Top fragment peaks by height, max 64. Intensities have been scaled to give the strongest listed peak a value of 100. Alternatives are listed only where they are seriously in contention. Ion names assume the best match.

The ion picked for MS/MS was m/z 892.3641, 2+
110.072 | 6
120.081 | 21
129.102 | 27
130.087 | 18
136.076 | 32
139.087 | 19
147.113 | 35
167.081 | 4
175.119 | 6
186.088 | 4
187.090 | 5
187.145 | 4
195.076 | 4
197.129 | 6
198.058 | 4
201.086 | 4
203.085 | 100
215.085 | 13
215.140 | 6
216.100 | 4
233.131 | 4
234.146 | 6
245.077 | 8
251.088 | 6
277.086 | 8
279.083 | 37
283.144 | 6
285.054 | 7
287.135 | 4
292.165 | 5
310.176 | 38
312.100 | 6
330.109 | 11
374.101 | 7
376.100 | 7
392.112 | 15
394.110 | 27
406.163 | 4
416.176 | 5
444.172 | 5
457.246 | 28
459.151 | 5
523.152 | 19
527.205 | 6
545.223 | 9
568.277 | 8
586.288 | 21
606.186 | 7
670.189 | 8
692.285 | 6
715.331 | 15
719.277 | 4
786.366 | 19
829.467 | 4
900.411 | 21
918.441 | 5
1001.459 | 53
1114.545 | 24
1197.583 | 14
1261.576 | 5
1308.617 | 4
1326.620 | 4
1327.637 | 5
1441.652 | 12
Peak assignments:
ion	m/z
y1 +K	147.113
y2 +Y	310.176
y3 +F	457.246
y4 +E	586.288
y5 +E	715.331
y6 +A	786.366
y7 +N	900.411
y8 +T	1001.459
y9 +I	1114.545
y10 +M(ox)	1261.576
b2 +M(ox)M	279.083
b3 +D	394.110
b4 +E	523.152
b5 +M(ox)	670.189
y1-H2O	129.102
y1-NH3	130.087
y2-H2O	292.165
y4-H2O	568.277
y10-CH4SO	1197.583
y11-CH4SO	1326.620
y12-CH4SO	1441.652
b2-CH4SO	215.085
b3-H2O	376.100
b5-CH4SO	606.186
b6-CH4SO	719.277
a2	251.088
internal NA	186.088
internal IT-CO	187.145
internal IT-H2O	197.129
internal AE	201.086
internal IT	215.140
internal TN	216.100
internal DE	245.077
internal EM(ox)	277.086
internal TNA	287.135
internal DEM(ox)-H2O	374.101
internal DEM(ox)	392.112
internal EEF	406.163
internal TNAE	416.176
internal NAEE	444.172
F immonium	120.081
Y immonium	136.076
Candidate sequences:
#1 M(ox)MDEM(ox)ITNAEEFYK (moderate, 75%)
#2 MM(ox)DEM(ox)ITNAEEFYK (very weak, 25%)
The site of the modification is ambiguous.
Taxon: Spodoptera frugiperda
Precursor neutral mass: 1782.714 Da

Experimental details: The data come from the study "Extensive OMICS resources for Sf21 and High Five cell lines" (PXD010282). The study's record names Spodoptera frugiperda and Trichoplusia ni. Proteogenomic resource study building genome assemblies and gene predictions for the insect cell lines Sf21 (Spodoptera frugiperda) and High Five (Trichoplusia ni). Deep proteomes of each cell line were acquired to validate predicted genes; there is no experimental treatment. Sample conditions: strain: Sf21; material: cells; extract: tryptic peptides, high pH reversed-phase prefractionated; method: MaxQuant Andromeda peak list, HCD FTMS. Proteins were subjected to digestion with trypsin. Where isotope peaks gave a fragment's charge, it was converted to its singly charged m/z.